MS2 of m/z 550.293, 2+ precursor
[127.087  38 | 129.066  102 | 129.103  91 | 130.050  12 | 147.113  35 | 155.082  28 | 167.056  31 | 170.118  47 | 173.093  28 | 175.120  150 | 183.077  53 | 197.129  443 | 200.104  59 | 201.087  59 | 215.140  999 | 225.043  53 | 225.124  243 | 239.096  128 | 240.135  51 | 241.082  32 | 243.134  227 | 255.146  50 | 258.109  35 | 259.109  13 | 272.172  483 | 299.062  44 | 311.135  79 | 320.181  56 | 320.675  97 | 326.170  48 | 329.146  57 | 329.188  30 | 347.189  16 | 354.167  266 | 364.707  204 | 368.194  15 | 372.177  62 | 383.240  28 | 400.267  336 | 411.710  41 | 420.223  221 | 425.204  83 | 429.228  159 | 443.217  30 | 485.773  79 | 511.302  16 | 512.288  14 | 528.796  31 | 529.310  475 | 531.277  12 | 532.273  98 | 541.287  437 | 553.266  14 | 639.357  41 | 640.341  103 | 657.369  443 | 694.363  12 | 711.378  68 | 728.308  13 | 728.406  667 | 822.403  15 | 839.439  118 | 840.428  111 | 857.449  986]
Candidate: Q[+0.9840]IEAQEKPR (confidence 99%)
Mods: deamidation on Q1 | Formula: C46H78N14O17 | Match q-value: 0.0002 | Protein match: Spectrin beta chain, non-erythrocytic 1 (SPTBN1, Q01082)
Peaks accounted for:
175.120,y1
272.172,y2
400.267,y3
529.310,y4
657.369,y5
329.188,y5++
728.406,y6
364.707,y6++
857.449,y7
429.228,y7++
485.773,y8++
243.134,b2
372.177,b3
443.217,b4
255.146,y2-NH3
383.240,y3-NH3
511.302,y4-H2O
512.288,y4-NH3
639.357,y5-H2O
640.341,y5-NH3
320.181,y5-H2O++
320.675,y5-NH3++
711.378,y6-NH3
839.439,y7-H2O
840.428,y7-NH3
420.223,y7-H2O++
225.124,b2-H2O
354.167,b3-H2O
425.204,b4-H2O
553.266,b5-H2O
215.140,a2
541.287,prec-H2O++
173.093,internal EA-CO
183.077,internal EA-H2O
200.104,internal AQ
201.087,internal EA
258.109,internal QE
311.135,internal EAQ-H2O
329.146,internal EAQ

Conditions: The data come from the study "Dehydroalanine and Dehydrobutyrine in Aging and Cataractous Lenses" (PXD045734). In terms of species, the sample is from Homo sapiens. Sample conditions: material: lens fiber cells; extract: urea-insoluble fraction; lens region: inner nucleus. Protease for the digest: trypsin. Mass spectrometer: Q Exactive. Fragmentation method: HCD.